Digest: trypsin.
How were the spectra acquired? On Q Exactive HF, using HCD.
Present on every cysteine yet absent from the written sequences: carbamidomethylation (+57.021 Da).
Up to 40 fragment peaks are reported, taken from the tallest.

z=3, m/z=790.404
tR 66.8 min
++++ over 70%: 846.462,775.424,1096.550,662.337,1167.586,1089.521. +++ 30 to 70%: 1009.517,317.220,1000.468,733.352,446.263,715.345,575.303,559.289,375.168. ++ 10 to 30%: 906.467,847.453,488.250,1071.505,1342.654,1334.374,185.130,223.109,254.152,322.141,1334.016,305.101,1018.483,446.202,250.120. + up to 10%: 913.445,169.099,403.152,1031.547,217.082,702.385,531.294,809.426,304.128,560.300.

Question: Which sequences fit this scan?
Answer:
1) APYNISSPTSAIASYALSEEGLK 99%

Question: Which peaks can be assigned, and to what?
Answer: y8 846.462, y7 775.424, y10 1096.550, y6 662.337, y11 1167.586, b11 1089.521, y9 1009.517, y3 317.220, b10-18 1000.468, b7 733.352, y4 446.263, b7-18 715.345, y5 575.303, b5 559.289, int(PYN) 375.168, int(PYNI) 488.250, b11-18 1071.505, b14-18 1342.654, int(AI) 185.130, int(ASY) 322.141, b10 1018.483, b4 446.202, b9-18 913.445, b2 169.099, int(SE) 217.082, a5 531.294, int(ASY-18) 304.128

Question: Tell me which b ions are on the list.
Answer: b2, b4, b5, b7, b10 and b11.